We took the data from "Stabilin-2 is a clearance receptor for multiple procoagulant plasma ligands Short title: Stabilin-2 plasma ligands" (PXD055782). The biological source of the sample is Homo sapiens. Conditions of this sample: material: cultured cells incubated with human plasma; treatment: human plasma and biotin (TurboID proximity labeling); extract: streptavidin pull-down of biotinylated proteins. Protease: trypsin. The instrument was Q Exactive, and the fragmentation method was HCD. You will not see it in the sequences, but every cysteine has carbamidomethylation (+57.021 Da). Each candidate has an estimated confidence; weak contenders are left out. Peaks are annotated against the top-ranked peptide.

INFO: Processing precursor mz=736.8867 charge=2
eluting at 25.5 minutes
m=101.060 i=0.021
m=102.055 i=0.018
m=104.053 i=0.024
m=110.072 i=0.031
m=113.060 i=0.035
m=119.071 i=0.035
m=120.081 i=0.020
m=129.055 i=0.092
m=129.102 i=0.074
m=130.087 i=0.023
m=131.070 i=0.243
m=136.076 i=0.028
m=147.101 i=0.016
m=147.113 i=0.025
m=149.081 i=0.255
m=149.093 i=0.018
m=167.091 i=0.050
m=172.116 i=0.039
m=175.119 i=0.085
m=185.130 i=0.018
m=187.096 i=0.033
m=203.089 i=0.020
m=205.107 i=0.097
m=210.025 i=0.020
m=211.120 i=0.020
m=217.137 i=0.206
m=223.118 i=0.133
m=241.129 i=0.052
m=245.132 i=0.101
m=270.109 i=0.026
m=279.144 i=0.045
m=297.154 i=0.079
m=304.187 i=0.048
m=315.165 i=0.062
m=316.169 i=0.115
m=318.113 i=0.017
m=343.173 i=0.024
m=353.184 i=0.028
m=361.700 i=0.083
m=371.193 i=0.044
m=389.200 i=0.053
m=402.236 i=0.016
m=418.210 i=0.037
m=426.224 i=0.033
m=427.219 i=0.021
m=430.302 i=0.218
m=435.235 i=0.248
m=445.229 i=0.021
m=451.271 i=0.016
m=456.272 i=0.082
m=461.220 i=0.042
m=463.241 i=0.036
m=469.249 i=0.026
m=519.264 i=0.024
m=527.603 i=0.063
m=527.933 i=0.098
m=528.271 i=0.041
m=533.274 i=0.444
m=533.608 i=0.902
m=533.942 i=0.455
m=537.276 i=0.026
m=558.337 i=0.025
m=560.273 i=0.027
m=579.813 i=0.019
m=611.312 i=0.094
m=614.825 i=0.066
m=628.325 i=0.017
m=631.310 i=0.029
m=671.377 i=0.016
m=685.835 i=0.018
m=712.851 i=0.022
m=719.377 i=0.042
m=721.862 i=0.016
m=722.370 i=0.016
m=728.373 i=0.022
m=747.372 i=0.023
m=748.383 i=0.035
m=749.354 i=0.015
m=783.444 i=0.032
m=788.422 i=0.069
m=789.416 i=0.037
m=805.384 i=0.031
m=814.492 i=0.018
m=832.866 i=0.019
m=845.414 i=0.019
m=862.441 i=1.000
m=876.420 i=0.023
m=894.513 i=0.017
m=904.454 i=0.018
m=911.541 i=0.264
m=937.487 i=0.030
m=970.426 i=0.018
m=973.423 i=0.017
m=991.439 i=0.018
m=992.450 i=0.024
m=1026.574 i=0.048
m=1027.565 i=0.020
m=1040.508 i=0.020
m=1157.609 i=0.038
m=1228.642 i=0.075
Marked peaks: 147.113 (y1 +K); 402.236 (y4 +PSA); 558.337 (y5 +R); 814.492 (y7 +QK); 911.541 (y8 +P); 456.272 (y8++); 1026.574 (y9 +D); 1157.609 (y10 +M); 1228.642 (y11 +A); 614.825 (y11++); 671.377 (y12++ +I); 245.132 (b2 +MI); 316.169 (b3 +A); 628.325 (b11++); 129.102 (y1-H2O); 130.087 (y1-NH3); 894.513 (y8-NH3); 217.137 (a2); 728.373 (p-NH3++); 104.053 (Imm-M)
Ranked matches:
1) MIAMDPQKRPSAK (99%)
Molecular formula: C62H109N19O18S2 | Calculated mass: 1471.7639 Da | Precursor mass error: -3.5 ppm | Backbone bonds with an ion: 10 of 12